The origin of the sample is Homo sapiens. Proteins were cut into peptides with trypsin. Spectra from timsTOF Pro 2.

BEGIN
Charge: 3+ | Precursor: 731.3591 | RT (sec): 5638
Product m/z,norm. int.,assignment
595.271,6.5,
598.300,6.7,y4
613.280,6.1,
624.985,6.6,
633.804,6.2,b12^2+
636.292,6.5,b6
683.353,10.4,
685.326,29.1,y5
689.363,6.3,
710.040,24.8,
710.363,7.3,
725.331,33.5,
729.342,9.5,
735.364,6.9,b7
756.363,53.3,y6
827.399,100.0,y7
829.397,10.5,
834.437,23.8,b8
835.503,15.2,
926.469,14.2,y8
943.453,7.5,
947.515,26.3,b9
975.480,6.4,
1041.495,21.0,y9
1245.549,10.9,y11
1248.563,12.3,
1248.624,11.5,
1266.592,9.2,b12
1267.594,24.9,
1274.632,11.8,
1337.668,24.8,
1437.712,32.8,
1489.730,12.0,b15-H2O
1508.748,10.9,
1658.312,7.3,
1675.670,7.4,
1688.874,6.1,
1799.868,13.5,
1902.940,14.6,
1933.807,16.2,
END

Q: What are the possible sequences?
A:
1. AGYTDKVVIGM[Oxidation]DVAASEFFR (99%)

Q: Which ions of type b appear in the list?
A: b6, b7, b8, b9 and b12.

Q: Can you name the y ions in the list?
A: y4, y5, y6, y7, y8, y9 and y11.

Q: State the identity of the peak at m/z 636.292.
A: The signal at m/z 636.292 corresponds to b6, namely the first 6 residues (AGYTDK), charge 1+.